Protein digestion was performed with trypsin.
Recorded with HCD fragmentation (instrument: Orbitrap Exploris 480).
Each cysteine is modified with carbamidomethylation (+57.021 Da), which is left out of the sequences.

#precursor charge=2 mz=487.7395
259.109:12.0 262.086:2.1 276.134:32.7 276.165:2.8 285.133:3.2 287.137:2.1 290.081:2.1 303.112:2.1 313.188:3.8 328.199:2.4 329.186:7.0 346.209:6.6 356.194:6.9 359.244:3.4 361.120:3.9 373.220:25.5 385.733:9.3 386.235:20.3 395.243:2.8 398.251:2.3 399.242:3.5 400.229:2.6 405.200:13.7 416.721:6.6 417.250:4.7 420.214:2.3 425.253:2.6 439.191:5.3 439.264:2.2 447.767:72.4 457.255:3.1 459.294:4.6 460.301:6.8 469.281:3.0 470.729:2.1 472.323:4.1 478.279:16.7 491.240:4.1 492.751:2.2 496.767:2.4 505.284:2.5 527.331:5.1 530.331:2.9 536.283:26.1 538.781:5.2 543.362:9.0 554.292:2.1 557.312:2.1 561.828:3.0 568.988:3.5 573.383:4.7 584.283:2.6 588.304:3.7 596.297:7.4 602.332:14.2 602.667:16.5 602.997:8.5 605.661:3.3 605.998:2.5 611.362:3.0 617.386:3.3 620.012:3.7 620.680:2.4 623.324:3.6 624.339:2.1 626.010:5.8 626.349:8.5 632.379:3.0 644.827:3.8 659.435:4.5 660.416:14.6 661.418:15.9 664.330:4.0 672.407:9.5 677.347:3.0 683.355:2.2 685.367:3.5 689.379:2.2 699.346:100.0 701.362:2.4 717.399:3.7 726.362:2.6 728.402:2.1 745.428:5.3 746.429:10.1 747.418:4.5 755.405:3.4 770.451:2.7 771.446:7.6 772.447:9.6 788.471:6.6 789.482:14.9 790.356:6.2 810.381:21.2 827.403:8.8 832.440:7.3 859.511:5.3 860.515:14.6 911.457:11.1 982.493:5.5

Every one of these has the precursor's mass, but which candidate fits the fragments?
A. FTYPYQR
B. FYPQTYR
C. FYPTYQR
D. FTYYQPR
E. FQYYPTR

FQYYPTR (E).

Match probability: 0.99
Matched peaks:
259.109  b2-NH3
276.134  b2
276.165  y2
356.194  y3-NH3
373.220  y3
405.200  y6-H2O^2
536.283  y4
699.346  y5
810.381  y6-NH3
827.403  y6